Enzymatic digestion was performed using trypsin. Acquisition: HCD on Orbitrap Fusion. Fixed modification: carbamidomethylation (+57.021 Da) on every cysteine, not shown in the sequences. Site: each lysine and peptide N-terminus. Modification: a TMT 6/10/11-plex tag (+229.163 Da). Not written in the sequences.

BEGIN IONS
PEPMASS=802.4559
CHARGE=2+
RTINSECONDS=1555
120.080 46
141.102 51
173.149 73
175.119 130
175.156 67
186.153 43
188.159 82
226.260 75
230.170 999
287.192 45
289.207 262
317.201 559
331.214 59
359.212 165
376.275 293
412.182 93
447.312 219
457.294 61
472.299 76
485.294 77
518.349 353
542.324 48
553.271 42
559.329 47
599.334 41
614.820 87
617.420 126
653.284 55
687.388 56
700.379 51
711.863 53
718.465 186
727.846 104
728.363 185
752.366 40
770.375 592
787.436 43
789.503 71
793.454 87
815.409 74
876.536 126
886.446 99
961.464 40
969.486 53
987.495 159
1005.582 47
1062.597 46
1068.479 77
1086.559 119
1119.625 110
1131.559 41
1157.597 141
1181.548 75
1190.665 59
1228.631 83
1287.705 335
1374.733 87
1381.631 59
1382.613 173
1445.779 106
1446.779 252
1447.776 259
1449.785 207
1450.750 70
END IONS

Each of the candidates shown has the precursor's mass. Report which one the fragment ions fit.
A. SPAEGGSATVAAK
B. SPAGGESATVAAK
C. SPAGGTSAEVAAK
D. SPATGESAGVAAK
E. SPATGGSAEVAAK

Candidate B, SPAGGESATVAAK.

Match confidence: 99%
Ions assigned:
230.170 tag ion
289.207 a(1)
317.201 b(1)
376.275 y(1)
412.182 internal-PAGGE
447.312 y(2)
457.294 a(3)
485.294 b(3)
518.349 y(3)
599.334 b(5)
617.420 y(4)
718.465 y(5)
789.503 y(6)
793.454 precursor-H2O(2+)
815.409 b(7)
876.536 y(7)
886.446 b(8)
969.486 b(9)-H2O
987.495 b(9)
1005.582 y(8)
1062.597 y(9)
1086.559 b(10)
1119.625 y(10)
1157.597 b(11)
1190.665 y(11)
1228.631 b(12)
1287.705 y(12)